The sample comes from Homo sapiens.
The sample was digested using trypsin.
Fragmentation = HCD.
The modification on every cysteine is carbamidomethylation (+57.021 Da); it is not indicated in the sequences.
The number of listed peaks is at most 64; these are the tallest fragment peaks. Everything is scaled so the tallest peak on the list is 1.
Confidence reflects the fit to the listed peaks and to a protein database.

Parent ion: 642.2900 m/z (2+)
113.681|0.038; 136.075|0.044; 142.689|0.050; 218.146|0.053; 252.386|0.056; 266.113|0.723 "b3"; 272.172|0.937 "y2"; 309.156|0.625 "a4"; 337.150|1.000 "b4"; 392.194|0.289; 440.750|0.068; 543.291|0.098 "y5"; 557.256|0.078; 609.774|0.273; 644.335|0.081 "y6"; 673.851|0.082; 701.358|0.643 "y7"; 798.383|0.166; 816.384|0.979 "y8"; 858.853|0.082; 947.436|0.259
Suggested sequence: [Gln->pyro-Glu]-QGPAMDGTAAEPR, high
PTMs: cyclisation to pyroglutamate on the N-terminus; Monoisotopic mass: 1282.5612 Da; Order taken from the database: Q1-P3, A9-E11, P12-R13